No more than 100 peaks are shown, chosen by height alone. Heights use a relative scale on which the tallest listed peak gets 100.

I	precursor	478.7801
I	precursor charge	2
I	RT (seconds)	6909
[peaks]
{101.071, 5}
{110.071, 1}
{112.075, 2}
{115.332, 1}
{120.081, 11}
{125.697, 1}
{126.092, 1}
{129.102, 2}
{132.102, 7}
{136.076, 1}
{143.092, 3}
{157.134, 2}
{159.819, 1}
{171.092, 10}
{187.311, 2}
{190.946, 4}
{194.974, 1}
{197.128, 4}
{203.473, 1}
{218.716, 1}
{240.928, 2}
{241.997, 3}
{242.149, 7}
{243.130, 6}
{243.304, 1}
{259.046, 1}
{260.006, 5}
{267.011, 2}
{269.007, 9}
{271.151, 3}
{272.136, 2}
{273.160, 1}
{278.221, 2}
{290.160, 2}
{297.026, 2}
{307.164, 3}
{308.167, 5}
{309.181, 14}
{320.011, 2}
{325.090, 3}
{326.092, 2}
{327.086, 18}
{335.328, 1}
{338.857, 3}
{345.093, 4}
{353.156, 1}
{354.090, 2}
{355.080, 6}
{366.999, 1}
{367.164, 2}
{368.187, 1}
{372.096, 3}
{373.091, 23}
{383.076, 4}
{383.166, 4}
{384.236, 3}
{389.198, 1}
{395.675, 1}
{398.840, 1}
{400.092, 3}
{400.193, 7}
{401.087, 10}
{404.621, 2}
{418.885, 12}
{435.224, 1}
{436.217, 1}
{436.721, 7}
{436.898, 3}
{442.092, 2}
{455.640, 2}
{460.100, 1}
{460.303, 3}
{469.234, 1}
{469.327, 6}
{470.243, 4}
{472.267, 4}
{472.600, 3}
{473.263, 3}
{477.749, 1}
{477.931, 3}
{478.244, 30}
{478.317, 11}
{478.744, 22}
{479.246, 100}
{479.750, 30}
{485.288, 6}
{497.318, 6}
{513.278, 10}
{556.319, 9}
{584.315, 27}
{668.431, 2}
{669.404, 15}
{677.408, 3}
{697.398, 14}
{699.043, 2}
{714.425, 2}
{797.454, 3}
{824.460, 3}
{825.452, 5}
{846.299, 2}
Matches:
#1 DRQLALQL (0.75)
#2 RENIALQL (0.10)
#3 RVQEALQI (0.10)
Measured neutral mass: 955.546 Da
Peaks accounted for, assuming the first:
| m/z | ion |
|---|---|
| 101.071 | imm(Q) |
| 132.102 | y(1) |
| 242.149 | y(2)-H2O |
| 272.136 | b(2) |
| 383.166 | b(3)-NH3 |
| 400.193 | b(3) |
| 513.278 | b(4) |
| 556.319 | a(5) |
| 584.315 | b(5) |
| 669.404 | a(6) |
| 697.398 | b(6) |
| 825.452 | b(7) |

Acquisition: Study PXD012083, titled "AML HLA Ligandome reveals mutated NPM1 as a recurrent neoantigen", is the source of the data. Taxon: Homo sapiens. Sample details: material: peripheral blood mononuclear cells; clinical group: acute myeloid leukemia; extract: HLA-bound peptides (immunoprecipitation). The peptides under study were measured in the absence of a protease digestion step. Note that fragmentation was by HCD.